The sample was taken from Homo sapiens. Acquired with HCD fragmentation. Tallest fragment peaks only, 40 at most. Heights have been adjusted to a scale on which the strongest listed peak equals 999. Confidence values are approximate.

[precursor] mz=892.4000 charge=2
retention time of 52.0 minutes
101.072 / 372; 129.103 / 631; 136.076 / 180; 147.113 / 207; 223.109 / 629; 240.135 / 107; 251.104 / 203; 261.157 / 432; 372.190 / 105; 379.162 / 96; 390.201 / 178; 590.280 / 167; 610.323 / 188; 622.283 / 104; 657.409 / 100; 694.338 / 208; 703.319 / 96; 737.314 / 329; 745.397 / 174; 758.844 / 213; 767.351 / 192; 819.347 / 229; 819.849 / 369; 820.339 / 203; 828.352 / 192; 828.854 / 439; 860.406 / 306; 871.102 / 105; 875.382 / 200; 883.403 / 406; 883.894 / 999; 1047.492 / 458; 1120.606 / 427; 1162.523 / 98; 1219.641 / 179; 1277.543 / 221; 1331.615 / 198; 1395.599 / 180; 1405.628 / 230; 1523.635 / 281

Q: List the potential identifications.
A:
- SYQKN(+0.98)DWRDAEENK (high, 99%)

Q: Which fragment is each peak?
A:
- parent-17^2+, 883.894
- y1-18, 129.103
- a2, 223.109
- y8, 1047.492
- y2, 261.157
- parent-18^2+, 883.403
- imm(Q), 101.072
- b13^2+ iso1, 819.849
- b6, 737.314
- b12, 1523.635
- y11, 1405.628
- b13^2+, 819.347
- y10, 1277.543
- y12-17^2+, 758.844
- y1, 147.113
- b2, 251.104
- y12^2+, 767.351
- imm(Y), 136.076
- y3, 390.201
- y5, 590.280
- y3-18, 372.190
- b5, 622.283
- y9, 1162.523
- b3, 379.162
- y11^2+, 703.319

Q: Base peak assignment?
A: The signal at m/z 883.894 is annotated parent-17^2+: the whole peptide after loss of ammonia.

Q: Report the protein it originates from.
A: Caldesmon (CALD1, Q05682), residues 171 to 184.

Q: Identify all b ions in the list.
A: b2, b3, b5, b6, b12 and b13.